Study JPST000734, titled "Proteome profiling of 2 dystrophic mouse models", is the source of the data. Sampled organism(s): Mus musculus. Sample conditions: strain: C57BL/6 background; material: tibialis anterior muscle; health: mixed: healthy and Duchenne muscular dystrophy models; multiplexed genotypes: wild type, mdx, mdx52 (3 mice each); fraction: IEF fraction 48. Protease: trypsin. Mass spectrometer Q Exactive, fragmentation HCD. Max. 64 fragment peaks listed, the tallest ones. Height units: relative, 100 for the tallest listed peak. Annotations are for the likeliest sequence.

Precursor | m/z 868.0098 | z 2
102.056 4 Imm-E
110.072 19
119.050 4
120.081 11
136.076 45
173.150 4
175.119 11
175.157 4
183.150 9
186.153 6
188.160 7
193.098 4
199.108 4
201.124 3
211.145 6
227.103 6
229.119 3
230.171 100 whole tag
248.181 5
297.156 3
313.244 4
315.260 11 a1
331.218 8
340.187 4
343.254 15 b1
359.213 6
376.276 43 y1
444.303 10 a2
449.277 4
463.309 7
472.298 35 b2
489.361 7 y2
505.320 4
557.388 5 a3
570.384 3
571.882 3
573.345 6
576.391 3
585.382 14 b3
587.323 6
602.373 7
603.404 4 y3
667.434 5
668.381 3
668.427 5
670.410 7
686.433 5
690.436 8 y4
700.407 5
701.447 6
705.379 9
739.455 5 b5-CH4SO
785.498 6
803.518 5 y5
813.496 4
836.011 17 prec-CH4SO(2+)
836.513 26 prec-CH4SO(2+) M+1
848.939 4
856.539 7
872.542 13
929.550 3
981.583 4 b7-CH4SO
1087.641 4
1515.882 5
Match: [+229.1629]-LELM[+15.9949]AEISNLK[+229.1629] (almost certain, 99%)
PTMs: a TMT 6/10/11-plex tag on the N-terminus, oxidation on M4 and a TMT 6/10/11-plex tag on K11
Calculated monoisotopic mass: 1734.0003 Da
Share of listed intensity explained: 50%
Cleavages seen: 8 of 10
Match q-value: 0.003
Organism: Mus musculus